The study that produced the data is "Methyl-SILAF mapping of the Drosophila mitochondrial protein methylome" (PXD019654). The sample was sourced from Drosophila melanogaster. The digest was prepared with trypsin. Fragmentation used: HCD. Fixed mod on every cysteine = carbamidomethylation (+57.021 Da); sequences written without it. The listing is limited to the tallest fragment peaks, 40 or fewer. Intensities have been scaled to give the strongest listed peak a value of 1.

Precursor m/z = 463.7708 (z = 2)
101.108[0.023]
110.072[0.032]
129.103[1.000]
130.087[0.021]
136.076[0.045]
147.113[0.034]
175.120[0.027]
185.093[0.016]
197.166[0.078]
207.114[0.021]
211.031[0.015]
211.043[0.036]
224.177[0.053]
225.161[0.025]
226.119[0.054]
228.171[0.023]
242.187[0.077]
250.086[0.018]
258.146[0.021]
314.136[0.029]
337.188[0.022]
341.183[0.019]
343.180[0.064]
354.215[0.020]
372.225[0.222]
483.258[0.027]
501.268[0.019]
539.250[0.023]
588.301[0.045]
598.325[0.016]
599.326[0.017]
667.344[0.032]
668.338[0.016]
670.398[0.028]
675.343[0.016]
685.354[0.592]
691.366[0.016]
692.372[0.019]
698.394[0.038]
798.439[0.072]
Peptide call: KLPSEPQK (99%)
Mods: none | Calculated monoisotopic mass: 925.5233 Da | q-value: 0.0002 | Measured neutral mass: 925.527 Da | Stretches of unproven order: P6-Q7
Interpreted peaks:
101.108  a1
129.103  y1-H2O
130.087  y1-NH3
147.113  y1
185.093  internal PS
224.177  b2-H2O
225.161  b2-NH3
226.119  internal PQ
242.187  b2
258.146  y2-NH3
314.136  internal PSE
343.180  y6++
354.215  y3-H2O
372.225  y3
483.258  y4-H2O
501.268  y4
539.250  internal PSEPQ
588.301  y5
667.344  y6-H2O
685.354  y6
798.439  y7